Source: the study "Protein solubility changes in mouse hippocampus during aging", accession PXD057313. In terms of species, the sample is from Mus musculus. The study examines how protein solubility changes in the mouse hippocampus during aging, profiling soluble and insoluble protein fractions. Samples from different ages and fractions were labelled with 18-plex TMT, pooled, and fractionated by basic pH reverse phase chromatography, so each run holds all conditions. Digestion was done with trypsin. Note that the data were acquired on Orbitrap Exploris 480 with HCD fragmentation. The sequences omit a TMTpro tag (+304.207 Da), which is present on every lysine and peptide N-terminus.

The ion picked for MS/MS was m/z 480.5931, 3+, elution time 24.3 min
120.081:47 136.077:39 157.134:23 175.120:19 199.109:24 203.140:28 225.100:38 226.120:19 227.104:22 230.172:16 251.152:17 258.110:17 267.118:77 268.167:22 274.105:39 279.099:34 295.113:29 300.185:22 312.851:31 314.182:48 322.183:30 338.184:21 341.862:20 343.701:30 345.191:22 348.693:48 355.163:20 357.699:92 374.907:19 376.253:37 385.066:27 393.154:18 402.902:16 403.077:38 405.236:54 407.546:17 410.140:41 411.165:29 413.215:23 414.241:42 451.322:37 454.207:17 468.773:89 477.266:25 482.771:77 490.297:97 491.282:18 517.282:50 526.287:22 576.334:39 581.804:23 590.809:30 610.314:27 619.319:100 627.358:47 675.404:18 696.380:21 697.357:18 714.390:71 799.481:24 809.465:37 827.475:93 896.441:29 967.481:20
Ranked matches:
1. ANHSLHSEGAI (confidence 0.99)
Modifications: only the fixed ones | Elemental formula: C55[13C]7H99N17[15N]2O20 | Monoisotopic mass: 1438.7489 Da | Precursor error: +5.9 ppm | Bonds covered: 9 of 10 | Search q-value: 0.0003 | Order not fixed by the main ion series: A10-I11
What each peak is: y2 203.140, internal HS 225.100, internal LH 251.152, internal EGA 258.110, internal SEG 274.105, b3²⁺ 314.182, internal HSL 338.184, b4-H2O²⁺ 348.693, b4²⁺ 357.699, b1 376.253, b5-H2O²⁺ 405.236, internal HSEG 411.165, b5²⁺ 414.241, b6²⁺ 482.771, b2 490.297, b7-H2O²⁺ 517.282, b7²⁺ 526.287, b8-H2O²⁺ 581.804, b8²⁺ 590.809, b9-H2O²⁺ 610.314, b9²⁺ 619.319, b3 627.358, b4-H2O 696.380, b4-NH3 697.357, b4 714.390, a5 799.481, b5-H2O 809.465, b5 827.475